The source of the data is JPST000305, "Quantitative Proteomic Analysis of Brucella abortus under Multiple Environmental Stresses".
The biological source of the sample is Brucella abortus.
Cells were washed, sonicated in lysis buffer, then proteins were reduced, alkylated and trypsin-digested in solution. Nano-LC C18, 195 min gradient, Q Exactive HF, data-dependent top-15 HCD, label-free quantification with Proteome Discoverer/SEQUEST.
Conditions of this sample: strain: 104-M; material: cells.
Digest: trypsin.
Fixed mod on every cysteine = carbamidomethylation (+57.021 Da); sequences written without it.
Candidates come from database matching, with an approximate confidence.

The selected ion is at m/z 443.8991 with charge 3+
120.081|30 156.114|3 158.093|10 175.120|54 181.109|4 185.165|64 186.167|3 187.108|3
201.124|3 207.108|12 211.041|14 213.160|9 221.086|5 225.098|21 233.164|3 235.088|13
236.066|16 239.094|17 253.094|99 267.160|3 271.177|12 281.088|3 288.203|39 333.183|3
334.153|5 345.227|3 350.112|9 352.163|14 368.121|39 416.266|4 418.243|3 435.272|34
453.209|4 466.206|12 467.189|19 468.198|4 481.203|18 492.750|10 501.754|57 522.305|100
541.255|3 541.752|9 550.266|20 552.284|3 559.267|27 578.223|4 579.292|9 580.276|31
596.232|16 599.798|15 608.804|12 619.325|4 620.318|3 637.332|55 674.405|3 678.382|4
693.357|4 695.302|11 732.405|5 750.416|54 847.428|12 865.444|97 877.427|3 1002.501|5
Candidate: LVDHDLDSFIR
Posterior probability: 99%
Mods: none | Formula: C59H92N16O19 | Theoretical neutral mass: 1328.6725 Da | Error: +2.3 ppm | Matched intensity: 82% | Backbone bonds with an ion: 10 of 10 | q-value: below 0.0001 | Precursor neutral mass: 1328.675 Da
Peak labels:
120.081|30 [Imm-F] 156.114|3 [?] 158.093|10 [y1-NH3] 175.120|54 [y1] 181.109|4 [?] 185.165|64 [a2] 186.167|3 [a2 13C] 187.108|3 [?]
201.124|3 [?] 207.108|12 [?] 211.041|14 [?] 213.160|9 [b2] 221.086|5 [?] 225.098|21 [internal DH-CO] 233.164|3 [?] 235.088|13 [?]
236.066|16 [?] 239.094|17 [?] 253.094|99 [internal DH] 267.160|3 [?] 271.177|12 [y2-NH3] 281.088|3 [?] 288.203|39 [y2] 333.183|3 [?]
334.153|5 [?] 345.227|3 [?] 350.112|9 [?] 352.163|14 [internal VDH] 368.121|39 [internal DHD] 416.266|4 [?] 418.243|3 [y3-NH3] 435.272|34 [y3]
453.209|4 [?] 466.206|12 [?] 467.189|19 [internal VDHD] 468.198|4 [?] 481.203|18 [internal DHDL] 492.750|10 [y8-H2O²⁺] 501.754|57 [y8²⁺] 522.305|100 [y4]
541.255|3 [?] 541.752|9 [?] 550.266|20 [y9-H2O²⁺] 552.284|3 [?] 559.267|27 [y9²⁺] 578.223|4 [?] 579.292|9 [?] 580.276|31 [b5]
596.232|16 [?] 599.798|15 [y10-H2O²⁺] 608.804|12 [y10²⁺] 619.325|4 [y5-H2O] 620.318|3 [?] 637.332|55 [y5] 674.405|3 [?] 678.382|4 [?]
693.357|4 [b6] 695.302|11 [?] 732.405|5 [y6-H2O] 750.416|54 [y6] 847.428|12 [y7-H2O] 865.444|97 [y7] 877.427|3 [?] 1002.501|5 [y8]